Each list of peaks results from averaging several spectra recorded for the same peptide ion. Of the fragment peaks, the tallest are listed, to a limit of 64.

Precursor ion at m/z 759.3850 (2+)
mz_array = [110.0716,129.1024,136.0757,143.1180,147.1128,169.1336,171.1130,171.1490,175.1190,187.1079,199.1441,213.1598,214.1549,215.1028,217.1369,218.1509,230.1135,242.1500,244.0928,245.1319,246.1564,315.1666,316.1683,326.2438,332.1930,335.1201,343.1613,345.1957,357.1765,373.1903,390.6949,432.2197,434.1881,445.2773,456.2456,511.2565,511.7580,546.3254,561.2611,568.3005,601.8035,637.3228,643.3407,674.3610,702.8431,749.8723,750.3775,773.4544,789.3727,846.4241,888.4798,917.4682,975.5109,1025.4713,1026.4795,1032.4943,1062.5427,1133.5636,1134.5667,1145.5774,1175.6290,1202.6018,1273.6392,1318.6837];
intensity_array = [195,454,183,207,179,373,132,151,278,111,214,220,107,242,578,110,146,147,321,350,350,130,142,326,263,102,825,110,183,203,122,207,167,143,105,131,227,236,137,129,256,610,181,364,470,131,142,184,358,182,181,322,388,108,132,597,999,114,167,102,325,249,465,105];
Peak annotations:
ion	m/z
y12^2	637.3228
y9	1032.4943
a2	217.1369
y13^2	702.8431
y12	1273.6392
y7	789.3727
b2	245.1319
y2	246.1564
y8	917.4682
y1	175.1190
y11^2	601.8035
y11	1202.6018
y4	432.2197
b4	373.1903
int AGID	357.1765
int AGI	242.1500
p-H2O^2	750.3775
b3	316.1683
y5	561.2611
a4	345.1957
y10	1145.5774
Peptide call: IMAGIDKDIEGEAR, 99%
PTMs: none
Monoisotopic mass: 1516.7555 Da
Intensity explained: 39%
Cleavages seen: 11 of 13
From protein: Energy-dependent translational throttle protein EttA (ettA, P0A9W3)
Protein's organism: Escherichia coli
Residues the ladder does not order: D8-I9, G11-E12

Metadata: Material from Escherichia coli was analysed. Fragmentation was carried out by HCD.